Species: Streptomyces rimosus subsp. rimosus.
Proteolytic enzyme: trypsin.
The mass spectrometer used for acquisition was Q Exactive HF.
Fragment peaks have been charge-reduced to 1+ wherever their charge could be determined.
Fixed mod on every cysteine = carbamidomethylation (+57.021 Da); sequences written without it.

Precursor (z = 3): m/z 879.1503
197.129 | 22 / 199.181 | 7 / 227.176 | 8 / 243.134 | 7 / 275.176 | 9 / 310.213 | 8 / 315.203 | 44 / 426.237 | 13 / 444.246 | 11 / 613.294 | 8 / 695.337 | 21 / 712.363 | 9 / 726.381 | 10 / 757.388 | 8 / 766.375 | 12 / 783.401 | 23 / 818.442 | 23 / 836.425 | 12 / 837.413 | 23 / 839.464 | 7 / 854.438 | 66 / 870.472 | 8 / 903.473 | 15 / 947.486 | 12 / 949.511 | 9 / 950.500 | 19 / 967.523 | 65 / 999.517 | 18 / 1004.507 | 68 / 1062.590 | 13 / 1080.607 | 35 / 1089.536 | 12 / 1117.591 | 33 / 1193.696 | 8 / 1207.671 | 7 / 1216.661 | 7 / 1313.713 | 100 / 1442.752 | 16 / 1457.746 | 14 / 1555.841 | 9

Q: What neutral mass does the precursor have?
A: 2634.429 Da = 3 × (m/z − 1.00728).

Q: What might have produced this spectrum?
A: QIGAENVAAIIIEPVLGEGGFIEPAK (near certain, 99%)

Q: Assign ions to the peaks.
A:
internal PV 197.129
internal II-28 199.181
internal II 227.176
internal IE 243.134
internal PVL 310.213
y3 315.203
y4-18 426.237
y4 444.246
b6 613.294
b7-17 695.337
b7 712.363
b8-17 766.375
b8 783.401
y8 818.442
b9-18 836.425
b9-17 837.413
b9 854.438
y9 947.486
b10-18 949.511
b10-17 950.500
b10 967.523
y10 1004.507
b11-18 1062.590
b11 1080.607
y11 1117.591
b12 1193.696
y12 1216.661
y13 1313.713
y14 1442.752
y15 1555.841

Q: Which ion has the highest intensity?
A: m/z 1313.713 represents y13, namely the last 13 residues (PVLGEGGFIEPAK), charge 1+.

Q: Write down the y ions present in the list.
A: y3, y4, y8, y9, y10, y11, y12, y13, y14 and y15.

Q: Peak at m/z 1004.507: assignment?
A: It is y10 at m/z 1004.507: the last 10 residues (GEGGFIEPAK), charge 1+.

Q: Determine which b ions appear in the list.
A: b6, b7, b8, b9, b10, b11 and b12.